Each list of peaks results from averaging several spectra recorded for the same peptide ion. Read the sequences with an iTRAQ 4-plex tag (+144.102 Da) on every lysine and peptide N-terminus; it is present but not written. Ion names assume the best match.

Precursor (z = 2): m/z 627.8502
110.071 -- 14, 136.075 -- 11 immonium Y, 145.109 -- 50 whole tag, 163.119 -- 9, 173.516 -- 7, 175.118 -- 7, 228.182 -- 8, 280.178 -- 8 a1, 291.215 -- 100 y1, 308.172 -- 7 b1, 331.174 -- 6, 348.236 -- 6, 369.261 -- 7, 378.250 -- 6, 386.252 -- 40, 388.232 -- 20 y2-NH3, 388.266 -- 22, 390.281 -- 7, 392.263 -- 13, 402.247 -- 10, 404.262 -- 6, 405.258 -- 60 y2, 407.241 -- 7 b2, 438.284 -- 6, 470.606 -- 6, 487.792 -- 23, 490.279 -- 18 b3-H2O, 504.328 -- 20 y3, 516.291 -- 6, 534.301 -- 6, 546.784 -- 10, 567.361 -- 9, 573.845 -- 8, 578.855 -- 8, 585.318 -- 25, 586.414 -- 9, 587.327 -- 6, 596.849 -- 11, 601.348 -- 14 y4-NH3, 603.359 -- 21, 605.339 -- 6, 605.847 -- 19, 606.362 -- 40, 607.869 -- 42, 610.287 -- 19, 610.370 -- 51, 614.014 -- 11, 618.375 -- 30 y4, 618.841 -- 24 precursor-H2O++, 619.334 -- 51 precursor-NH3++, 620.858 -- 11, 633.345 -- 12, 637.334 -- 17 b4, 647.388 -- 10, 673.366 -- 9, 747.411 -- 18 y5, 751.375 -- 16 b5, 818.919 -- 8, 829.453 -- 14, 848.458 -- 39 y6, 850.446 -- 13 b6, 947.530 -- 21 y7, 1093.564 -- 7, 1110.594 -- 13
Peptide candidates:
1. YVTENVNK (99%)
Calculated monoisotopic mass: 1253.6859 Da
Backbone bonds with an ion: 7 of 7
Stretches of unproven order: none

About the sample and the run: The sample originates from Plasmodium falciparum. The spectra were recorded with HCD fragmentation.